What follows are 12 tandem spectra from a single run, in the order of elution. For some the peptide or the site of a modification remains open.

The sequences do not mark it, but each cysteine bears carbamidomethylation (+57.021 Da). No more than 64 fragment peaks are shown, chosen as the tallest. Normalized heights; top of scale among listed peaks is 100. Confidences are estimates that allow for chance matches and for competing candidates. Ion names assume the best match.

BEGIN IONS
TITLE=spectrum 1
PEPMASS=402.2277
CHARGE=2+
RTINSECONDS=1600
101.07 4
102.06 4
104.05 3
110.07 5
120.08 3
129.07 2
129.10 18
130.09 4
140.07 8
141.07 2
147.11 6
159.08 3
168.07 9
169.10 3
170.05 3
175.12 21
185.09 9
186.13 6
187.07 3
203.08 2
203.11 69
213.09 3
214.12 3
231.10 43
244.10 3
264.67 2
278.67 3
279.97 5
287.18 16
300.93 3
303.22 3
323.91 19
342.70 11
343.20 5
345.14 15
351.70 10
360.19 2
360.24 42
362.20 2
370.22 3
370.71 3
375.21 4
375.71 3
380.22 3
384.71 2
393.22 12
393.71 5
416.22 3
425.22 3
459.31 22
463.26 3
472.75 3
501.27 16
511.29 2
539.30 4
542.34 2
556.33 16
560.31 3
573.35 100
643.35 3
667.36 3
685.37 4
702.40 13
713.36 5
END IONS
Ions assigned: [(573.35, "y5+"), (203.11, "a2+"), (231.10, "b2+"), (360.24, "y3+"), (459.31, "y4+"), (175.12, "y1+"), (556.33, "y5-NH3+"), (287.18, "y5++"), (345.14, "b3+"), (702.40, "y6+"), (393.22, "precursor-H2O++"), (342.70, "y6-H2O++"), (351.70, "y6++"), (186.13, "internal GK"), (393.71, "precursor-NH3++"), (685.37, "y6-NH3+"), (102.06, "immonium E"), (213.09, "b2-H2O+"), (303.22, "y2+"), (278.67, "y5-NH3++"), (244.10, "internal EN"), (214.12, "internal NV")]
Top hit: TENVGKR, confident
PTMs: none
Formula: C32H58N12O12
Theoretical neutral mass: 802.4297 Da
Matched intensity: 68%
Measured neutral mass: 802.441 Da

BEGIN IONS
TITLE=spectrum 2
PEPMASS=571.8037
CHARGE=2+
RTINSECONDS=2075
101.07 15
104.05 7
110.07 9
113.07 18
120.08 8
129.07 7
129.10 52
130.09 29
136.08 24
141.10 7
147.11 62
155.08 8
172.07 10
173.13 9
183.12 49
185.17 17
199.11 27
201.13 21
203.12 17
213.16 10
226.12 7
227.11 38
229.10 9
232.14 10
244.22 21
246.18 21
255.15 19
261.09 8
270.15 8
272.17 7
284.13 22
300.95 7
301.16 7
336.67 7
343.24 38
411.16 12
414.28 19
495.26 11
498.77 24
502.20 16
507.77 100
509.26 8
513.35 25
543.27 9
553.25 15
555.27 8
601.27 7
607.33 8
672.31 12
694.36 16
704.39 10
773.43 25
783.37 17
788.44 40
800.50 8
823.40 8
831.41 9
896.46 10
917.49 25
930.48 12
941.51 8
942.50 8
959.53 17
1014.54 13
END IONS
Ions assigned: [(507.77, "y9++"), (147.11, "y1+"), (129.10, "y1-H2O+"), (788.44, "y7+"), (343.24, "y3+"), (130.09, "y1-NH3+"), (917.49, "y8+"), (513.35, "y5+"), (498.77, "y9-H2O++"), (284.13, "internal PEG"), (246.18, "y2+"), (414.28, "y4+"), (502.20, "internal PEGW[+31.9898]"), (101.07, "a2+"), (1014.54, "y9+"), (672.31, "internal PEGW[+31.9898]VA"), (601.27, "internal PEGW[+31.9898]V"), (226.12, "b3+"), (129.07, "b2+")]
Top hit: GAPEGW[+31.9898]VAPVK, probable
PTMs: dioxidation on W6
Formula: C52H79N13O16
Theoretical neutral mass: 1141.5768 Da
Matched intensity: 47%
Measured neutral mass: 1141.593 Da

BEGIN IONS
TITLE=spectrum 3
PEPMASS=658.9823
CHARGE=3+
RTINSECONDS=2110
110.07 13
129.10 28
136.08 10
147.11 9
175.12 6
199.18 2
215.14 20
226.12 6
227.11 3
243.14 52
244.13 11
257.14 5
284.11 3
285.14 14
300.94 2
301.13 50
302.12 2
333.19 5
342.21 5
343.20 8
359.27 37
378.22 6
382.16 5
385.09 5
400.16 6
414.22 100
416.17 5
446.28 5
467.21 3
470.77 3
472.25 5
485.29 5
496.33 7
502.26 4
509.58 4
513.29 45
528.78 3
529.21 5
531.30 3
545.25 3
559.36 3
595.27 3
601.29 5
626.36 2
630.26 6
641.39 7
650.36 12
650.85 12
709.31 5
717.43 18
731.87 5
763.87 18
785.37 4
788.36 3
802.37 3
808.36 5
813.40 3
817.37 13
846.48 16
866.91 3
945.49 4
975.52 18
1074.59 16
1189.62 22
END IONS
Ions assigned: [(243.14, "b2+"), (129.10, "y1-H2O+"), (215.14, "a2+"), (817.37, "y14++"), (147.11, "y1+"), (808.36, "y14-H2O++"), (342.21, "b3+"), (785.37, "y14-CH4SO++"), (945.49, "y8+"), (545.25, "y14+++"), (866.91, "y15++")]
Top hit: LEVP[+15.9949]GM[+15.9949]NPCPNCGELKK, unlikely
Measured neutral mass: 1973.925 Da

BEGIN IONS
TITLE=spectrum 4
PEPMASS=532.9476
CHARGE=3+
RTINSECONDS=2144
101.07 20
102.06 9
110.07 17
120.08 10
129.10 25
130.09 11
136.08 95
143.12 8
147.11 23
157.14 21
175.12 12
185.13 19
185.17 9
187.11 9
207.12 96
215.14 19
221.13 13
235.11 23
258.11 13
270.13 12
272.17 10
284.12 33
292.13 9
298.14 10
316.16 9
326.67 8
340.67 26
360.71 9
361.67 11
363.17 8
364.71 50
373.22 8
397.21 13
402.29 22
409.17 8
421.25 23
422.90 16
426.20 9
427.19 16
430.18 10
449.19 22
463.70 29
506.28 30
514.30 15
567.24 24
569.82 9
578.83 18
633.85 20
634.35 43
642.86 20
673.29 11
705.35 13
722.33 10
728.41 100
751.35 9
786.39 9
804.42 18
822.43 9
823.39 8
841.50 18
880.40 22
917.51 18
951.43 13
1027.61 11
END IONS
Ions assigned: [(284.12, "b5++"), (340.67, "b6++"), (129.10, "y1-H2O+"), (567.24, "b5+"), (147.11, "y1+"), (101.07, "immonium Q"), (804.42, "y8+"), (917.51, "y9+"), (110.07, "immonium H"), (397.21, "b7++"), (705.35, "y7+"), (130.09, "y1-NH3+"), (430.18, "b4+"), (102.06, "immonium E"), (187.11, "y4-NH3++")]
Top hit: M[+15.9949]T[-18.0106]AQHILVADEATAK, unlikely
Measured neutral mass: 1595.821 Da

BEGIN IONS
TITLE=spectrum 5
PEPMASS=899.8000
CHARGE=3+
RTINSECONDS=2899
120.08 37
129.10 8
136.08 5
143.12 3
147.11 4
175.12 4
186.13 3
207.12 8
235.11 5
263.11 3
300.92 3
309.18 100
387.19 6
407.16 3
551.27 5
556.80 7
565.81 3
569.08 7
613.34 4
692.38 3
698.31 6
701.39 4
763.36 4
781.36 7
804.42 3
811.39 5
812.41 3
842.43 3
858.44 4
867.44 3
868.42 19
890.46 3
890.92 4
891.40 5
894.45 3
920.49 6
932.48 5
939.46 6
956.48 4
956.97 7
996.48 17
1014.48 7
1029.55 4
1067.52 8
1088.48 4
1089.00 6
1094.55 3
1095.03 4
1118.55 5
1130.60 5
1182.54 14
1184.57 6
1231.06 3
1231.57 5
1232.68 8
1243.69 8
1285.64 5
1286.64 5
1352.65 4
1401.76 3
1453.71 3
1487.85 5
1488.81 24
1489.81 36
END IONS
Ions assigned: [(868.42, "y8+"), (996.48, "y10+"), (1182.54, "y12+"), (1067.52, "y11+"), (129.10, "y1-H2O+"), (1243.69, "b11+"), (556.80, "b10-H2O++"), (939.46, "y9+"), (387.19, "internal TGID"), (698.31, "y6+"), (136.08, "immonium Y"), (932.48, "y10-CH4SO+"), (1130.60, "b10+"), (1118.55, "y12-CH4SO+"), (551.27, "y5+"), (147.11, "y1+"), (613.34, "b11-H2O++"), (701.39, "b13++"), (1352.65, "y14+"), (1029.55, "b9+"), (1401.76, "b13+"), (565.81, "b10++"), (1453.71, "y15+"), (692.38, "b13-H2O++"), (804.42, "y8-CH4SO+")]
Top hit: KPVGEQINYTITGIDAGAGIM[+15.9949]SSTEK picked at isotope +1, confident
PTMs: oxidation on M21
Formula: C115H190N30O42S
Theoretical neutral mass: 2695.3375 Da
Matched intensity: 31%
Measured neutral mass: 2696.378 Da (M+1 peak)

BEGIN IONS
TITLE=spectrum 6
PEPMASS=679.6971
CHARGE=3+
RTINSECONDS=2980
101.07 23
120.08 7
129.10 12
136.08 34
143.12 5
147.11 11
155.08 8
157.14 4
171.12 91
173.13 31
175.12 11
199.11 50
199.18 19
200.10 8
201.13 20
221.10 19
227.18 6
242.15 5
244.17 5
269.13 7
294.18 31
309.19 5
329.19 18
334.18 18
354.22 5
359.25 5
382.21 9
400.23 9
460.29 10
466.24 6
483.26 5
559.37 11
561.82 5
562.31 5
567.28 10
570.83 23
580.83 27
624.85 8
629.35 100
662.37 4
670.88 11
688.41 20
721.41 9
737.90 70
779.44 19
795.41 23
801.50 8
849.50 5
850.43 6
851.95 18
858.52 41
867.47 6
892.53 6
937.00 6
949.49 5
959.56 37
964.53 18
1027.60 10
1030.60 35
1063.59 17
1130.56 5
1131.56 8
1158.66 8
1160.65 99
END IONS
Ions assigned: [(737.90, "y13++"), (136.08, "immonium Y"), (795.41, "y14++"), (101.07, "immonium Q"), (221.10, "b2+"), (334.18, "b3+"), (851.95, "y15++"), (964.53, "y8+"), (1063.59, "y9+"), (175.12, "y1+"), (400.23, "internal VDKG"), (721.41, "y6+"), (624.85, "y11++"), (937.00, "y17++"), (849.50, "y7+")]
Top hit: YGIIDPEGQVDKGLYNVR picked at isotope +1, confident
PTMs: none
Formula: C91H142N24O29
Theoretical neutral mass: 2035.0375 Da
Matched intensity: 24%
Measured neutral mass: 2036.069 Da (M+1 peak)

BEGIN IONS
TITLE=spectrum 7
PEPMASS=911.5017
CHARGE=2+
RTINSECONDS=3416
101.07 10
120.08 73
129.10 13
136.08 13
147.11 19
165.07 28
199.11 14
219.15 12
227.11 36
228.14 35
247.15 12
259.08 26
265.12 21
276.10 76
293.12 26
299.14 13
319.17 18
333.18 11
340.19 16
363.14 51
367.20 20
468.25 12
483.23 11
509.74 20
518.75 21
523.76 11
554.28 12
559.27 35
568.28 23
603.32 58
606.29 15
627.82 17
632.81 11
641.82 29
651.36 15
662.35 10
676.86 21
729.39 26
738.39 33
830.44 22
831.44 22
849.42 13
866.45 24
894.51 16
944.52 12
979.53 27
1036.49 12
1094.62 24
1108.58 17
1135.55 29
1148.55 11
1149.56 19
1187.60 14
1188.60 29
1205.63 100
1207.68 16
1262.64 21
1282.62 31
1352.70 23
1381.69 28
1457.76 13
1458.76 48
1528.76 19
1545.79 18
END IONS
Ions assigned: [(228.14, "b2+"), (1094.62, "y10+"), (147.11, "y1+"), (894.51, "y8+"), (129.10, "y1-H2O+"), (136.08, "immonium Y"), (101.07, "immonium Q")]
Top hit: INQEEISIVTAAYLEK picked at isotope +1, likely
Measured neutral mass: 1820.989 Da (M+1 peak)

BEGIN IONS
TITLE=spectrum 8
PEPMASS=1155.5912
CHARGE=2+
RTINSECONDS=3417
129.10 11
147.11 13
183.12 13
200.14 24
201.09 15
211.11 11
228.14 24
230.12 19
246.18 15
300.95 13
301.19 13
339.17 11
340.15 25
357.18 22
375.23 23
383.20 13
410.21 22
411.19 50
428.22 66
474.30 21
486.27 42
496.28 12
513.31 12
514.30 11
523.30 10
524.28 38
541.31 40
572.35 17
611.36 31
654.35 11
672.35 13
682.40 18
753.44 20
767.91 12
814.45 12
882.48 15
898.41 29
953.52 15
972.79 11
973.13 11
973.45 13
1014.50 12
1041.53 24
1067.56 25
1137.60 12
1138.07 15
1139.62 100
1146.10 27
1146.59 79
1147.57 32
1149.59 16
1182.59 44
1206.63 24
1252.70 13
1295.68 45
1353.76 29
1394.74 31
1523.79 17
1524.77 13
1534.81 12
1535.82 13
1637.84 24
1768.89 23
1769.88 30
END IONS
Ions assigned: [(1146.59, "precursor-NH3++"), (428.22, "b4+"), (411.19, "b4-NH3+"), (1295.68, "y12+"), (1182.59, "y11+"), (541.31, "b5+"), (524.28, "b5-NH3+"), (611.36, "y5+"), (1394.74, "y13+"), (898.41, "b8-NH3+"), (1067.56, "y10+"), (340.15, "b3-NH3+"), (1637.84, "y15+"), (200.14, "a2+"), (228.14, "b2+"), (1041.53, "y19++"), (1768.89, "y16+"), (375.23, "y3+"), (410.21, "b4-H2O+"), (474.30, "y4+"), (753.44, "y7+"), (682.40, "y6+"), (1523.79, "y14+"), (201.09, "internal EA"), (246.18, "y2+"), (882.48, "y8+"), (953.52, "y9+"), (147.11, "y1+"), (672.35, "b6+"), (1014.50, "b9+"), (513.31, "a5+"), (339.17, "b3-H2O+"), (129.10, "y1-H2O+"), (211.11, "b2-NH3+"), (523.30, "b5-H2O+")]
Top hit: QVEAIMNEVIDNAEAAHVEVK picked at isotope +1, confident
PTMs: none
Formula: C98H161N27O35S
Theoretical neutral mass: 2308.1369 Da
Matched intensity: 61%
Measured neutral mass: 2309.168 Da (M+1 peak)

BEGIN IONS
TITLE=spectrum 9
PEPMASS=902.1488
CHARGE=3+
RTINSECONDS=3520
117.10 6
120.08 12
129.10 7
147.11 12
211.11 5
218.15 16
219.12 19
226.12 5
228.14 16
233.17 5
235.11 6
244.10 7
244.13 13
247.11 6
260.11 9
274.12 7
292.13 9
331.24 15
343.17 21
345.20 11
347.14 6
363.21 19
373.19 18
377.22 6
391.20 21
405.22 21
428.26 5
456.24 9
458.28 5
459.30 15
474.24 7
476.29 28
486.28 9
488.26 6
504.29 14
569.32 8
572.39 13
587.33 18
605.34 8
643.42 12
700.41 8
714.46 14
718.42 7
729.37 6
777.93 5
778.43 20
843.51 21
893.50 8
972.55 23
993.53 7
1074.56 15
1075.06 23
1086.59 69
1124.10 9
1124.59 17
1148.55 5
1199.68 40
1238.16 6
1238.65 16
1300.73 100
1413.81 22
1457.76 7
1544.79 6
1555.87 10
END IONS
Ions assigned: [(1075.06, "y18++ isotope"), (343.17, "b3+"), (373.19, "y7-NH3++"), (1124.59, "y19++ isotope"), (218.15, "y2+"), (228.14, "b2+"), (1238.65, "y21++ isotope"), (1074.56, "y18++"), (331.24, "y3+"), (147.11, "y1+"), (1124.10, "y19++"), (129.10, "y1-H2O+"), (1238.16, "y21++"), (211.11, "b2-NH3+")]
Top hit: VQDIVYELEDQIEPLREQSSIAK picked at isotope +2, probable
PTMs: none
Formula: C118H192N30O42
Theoretical neutral mass: 2701.3810 Da
Matched intensity: 21%
Measured neutral mass: 2703.425 Da (M+2 peak)

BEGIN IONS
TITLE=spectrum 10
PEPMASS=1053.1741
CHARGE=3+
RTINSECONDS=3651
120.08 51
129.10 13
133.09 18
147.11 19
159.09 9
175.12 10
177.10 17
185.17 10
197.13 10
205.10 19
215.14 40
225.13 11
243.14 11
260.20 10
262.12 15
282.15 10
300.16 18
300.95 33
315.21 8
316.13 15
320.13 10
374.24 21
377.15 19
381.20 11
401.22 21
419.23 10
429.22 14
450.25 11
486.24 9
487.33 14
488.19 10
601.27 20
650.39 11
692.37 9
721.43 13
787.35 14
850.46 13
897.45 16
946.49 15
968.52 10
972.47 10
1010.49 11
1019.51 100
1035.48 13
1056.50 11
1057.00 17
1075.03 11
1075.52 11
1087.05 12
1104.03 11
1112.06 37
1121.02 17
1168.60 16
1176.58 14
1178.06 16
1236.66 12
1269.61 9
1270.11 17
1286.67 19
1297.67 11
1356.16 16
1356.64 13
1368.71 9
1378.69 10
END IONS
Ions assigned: [(1019.51, "y17++"), (120.08, "immonium F"), (215.14, "a2+"), (1112.06, "y19++"), (374.24, "y3+"), (601.27, "b6-H2O+"), (377.15, "internal GFGD"), (147.11, "y1+"), (205.10, "internal GF"), (300.16, "b3+"), (1270.11, "y21++ isotope"), (177.10, "internal GF-CO"), (897.45, "y15++"), (262.12, "internal GFG"), (316.13, "internal WE"), (487.33, "y4+"), (429.22, "b4-H2O+"), (1176.58, "y20++"), (787.35, "b7-H2O+"), (129.10, "y1-H2O+"), (721.43, "y6+"), (1010.49, "y17-H2O++"), (243.14, "b2+"), (1075.03, "y18-NH3++"), (225.13, "b2-H2O+"), (650.39, "y5+"), (282.15, "b3-H2O+"), (320.13, "internal FGD"), (488.19, "internal GDWE"), (260.20, "y2+"), (1269.61, "y21++"), (159.09, "immonium W"), (486.24, "b5-H2O+")]
Top hit: EIGFGDWEGQPFSYAEENHLEAYINLK picked at isotope +1, confident
PTMs: none
Formula: C145H202N34O46
Theoretical neutral mass: 3155.4512 Da
Matched intensity: 60%
Measured neutral mass: 3156.500 Da (M+1 peak)

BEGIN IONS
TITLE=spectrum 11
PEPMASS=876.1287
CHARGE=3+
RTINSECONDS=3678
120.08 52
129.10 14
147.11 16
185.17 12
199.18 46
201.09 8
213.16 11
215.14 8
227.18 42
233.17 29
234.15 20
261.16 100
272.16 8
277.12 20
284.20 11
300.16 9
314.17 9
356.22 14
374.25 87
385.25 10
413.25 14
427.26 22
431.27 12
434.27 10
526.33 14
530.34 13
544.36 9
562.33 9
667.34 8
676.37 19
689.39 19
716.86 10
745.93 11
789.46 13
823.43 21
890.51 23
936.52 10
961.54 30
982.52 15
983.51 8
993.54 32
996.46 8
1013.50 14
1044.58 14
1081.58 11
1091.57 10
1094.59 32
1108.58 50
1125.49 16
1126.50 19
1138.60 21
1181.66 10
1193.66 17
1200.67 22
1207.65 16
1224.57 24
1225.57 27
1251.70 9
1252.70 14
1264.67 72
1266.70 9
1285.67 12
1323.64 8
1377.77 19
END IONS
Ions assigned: [(120.08, "immonium F"), (993.54, "y9+"), (1094.59, "y10+"), (823.43, "y7+"), (1138.60, "b11+"), (1193.66, "y11+"), (147.11, "y1+"), (982.52, "b9+"), (129.10, "y1-H2O+"), (185.17, "a2+"), (431.27, "b4+"), (1285.67, "b12+"), (213.16, "b2+"), (1081.58, "b10+"), (936.52, "y8+"), (716.86, "b13++"), (272.16, "internal TGI")]
Top hit: VLFAGHLDEVGFM[+15.9949]VTGITEEGFLK picked at isotope +1, confident
PTMs: oxidation on M13
Formula: C121H185N27O36S
Theoretical neutral mass: 2624.3196 Da
Matched intensity: 23%
Measured neutral mass: 2625.364 Da (M+1 peak)

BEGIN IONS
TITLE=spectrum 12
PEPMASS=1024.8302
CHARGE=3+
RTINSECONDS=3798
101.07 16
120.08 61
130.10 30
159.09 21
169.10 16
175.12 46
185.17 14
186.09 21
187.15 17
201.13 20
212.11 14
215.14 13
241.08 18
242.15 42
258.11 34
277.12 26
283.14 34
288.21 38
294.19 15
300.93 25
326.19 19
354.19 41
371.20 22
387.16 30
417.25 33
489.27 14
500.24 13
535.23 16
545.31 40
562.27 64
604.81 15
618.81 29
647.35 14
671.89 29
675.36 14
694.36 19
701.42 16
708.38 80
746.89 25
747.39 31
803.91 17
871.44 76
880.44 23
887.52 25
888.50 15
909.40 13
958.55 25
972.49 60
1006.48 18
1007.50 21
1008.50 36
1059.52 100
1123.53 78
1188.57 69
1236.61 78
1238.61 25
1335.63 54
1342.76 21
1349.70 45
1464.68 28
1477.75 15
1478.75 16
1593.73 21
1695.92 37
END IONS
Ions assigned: [(1059.52, "y8+"), (708.38, "y5+"), (1123.53, "b9+"), (1236.61, "b10+"), (871.44, "y6+"), (1188.57, "y9+"), (562.27, "b9++"), (120.08, "immonium F"), (972.49, "y7+"), (1335.63, "y10+"), (175.12, "y1+"), (1349.70, "b11+"), (242.15, "internal LQ"), (545.31, "y4+"), (288.21, "y2+"), (1008.50, "b8+"), (258.11, "internal QE"), (417.25, "y3+"), (387.16, "internal QEE"), (618.81, "b10++"), (1464.68, "y11+"), (277.12, "internal EF"), (880.44, "b7+"), (371.20, "internal LQE"), (1593.73, "y12+"), (159.09, "immonium W"), (694.36, "b6+"), (1006.48, "b16++"), (803.91, "b13++"), (187.15, "a2+"), (101.07, "immonium Q"), (1478.75, "b12+ isotope"), (1477.75, "b12+"), (675.36, "b11++"), (500.24, "internal LQEE"), (215.14, "b2+")]
Top hit: TIIHNDWQDILQEEFESTYYQELR picked at isotope +2, probable
PTMs: none
Formula: C138H200N34O46
Theoretical neutral mass: 3069.4356 Da
Matched intensity: 70%
Measured neutral mass: 3071.469 Da (M+2 peak)

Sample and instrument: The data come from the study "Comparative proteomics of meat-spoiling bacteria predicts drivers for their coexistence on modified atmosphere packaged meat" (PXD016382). Experimental condition: material: bacterial cells; medium: meat simulation medium; time: exponential growth phase. The sample was digested using trypsin. Spectra were acquired by HCD fragmentation; the instrument was Q Exactive HF-X.